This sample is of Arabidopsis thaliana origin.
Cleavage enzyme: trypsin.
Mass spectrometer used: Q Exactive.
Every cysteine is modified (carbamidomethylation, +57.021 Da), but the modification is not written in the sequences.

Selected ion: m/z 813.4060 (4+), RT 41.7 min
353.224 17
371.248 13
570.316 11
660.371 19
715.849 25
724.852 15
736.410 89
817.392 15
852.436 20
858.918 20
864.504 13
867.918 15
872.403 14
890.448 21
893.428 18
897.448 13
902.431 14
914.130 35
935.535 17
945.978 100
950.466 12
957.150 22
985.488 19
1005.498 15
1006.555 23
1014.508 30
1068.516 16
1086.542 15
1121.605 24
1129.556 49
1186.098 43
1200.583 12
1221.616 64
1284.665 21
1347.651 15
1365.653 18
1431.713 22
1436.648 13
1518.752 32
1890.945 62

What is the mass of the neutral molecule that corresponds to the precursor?
Mass (neutral) 3249.595 Da, computed as (m/z − 1.00728) × 4.

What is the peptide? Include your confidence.
1. SFFEANLALTEHPGAFSFYDAAKPIYTSR (almost certain, 99%)

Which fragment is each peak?
736.410,y6
852.436,y23+++
864.504,y7
890.448,y24+++
897.448,y16++
914.130,y25+++
935.535,y8
945.978,y17++
957.150,y26+++
1005.498,y18-H2O++
1006.555,y9
1014.508,y18++
1121.605,y10
1129.556,y20++
1186.098,y21++
1221.616,y22++
1284.665,y11
1431.713,y12
1518.752,y13
1890.945,y17

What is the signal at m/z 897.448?
The ion y16++ accounts for m/z 897.448: the last 16 residues (GAFSFYDAAKPIYTSR), charge 2+.